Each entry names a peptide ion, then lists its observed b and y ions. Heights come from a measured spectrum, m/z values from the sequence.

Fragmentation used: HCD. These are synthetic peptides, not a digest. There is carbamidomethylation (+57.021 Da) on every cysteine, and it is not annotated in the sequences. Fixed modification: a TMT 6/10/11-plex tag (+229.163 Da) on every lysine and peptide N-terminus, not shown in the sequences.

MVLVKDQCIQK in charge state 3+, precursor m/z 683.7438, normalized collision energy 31
361.211=17 b1+
376.276=15 y1+
460.279=16 b2+
504.334=21 y2+
515.348=14 b5++
572.862=100 b6++
573.363=46 b3+
617.418=11 y3+
636.891=15 b7++
672.432=11 b4+
689.400=20 y7++
716.906=24 b8++
738.934=16 y8++
773.448=16 b9++
777.449=15 y4+
795.476=26 y9++
837.478=14 b10++
845.010=31 y10++
905.508=33 y5+
1020.535=9 y6+
1144.716=3 b6+
1432.806=2 b8+

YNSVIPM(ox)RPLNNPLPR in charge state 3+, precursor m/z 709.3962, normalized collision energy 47
175.119=39 y1+
272.172=42 y2+
393.234=38 b1+
482.309=32 y4+
507.276=46 b2+
538.820=4 y9++
594.308=100 b3+
596.352=8 y5+
693.377=71 b4+
710.394=10 y6+
806.461=32 b5+
823.478=6 y7+
903.514=4 b6+
920.531=34 y8+

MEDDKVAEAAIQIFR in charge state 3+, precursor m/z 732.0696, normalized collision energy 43
175.119=100 y1+
322.187=22 y2+
361.211=31 b1+
435.271=10 y3+
490.253=18 b2+
539.286=29 b5++
563.330=9 y4+
588.820=21 b6++
605.280=34 b3+
624.339=19 b7++
676.414=6 y5+
688.860=49 b8++
720.307=40 b4+
724.379=47 b9++
737.951=15 y11++
747.451=7 y6+
759.897=41 b10++
795.464=5 y12++
816.439=7 b11++
818.488=21 y7+
852.978=2 y13++
880.469=4 b12++
917.499=1 y14++
947.531=8 y8+
1010.545=3 b14++
1018.568=20 y9+
1117.636=6 y10+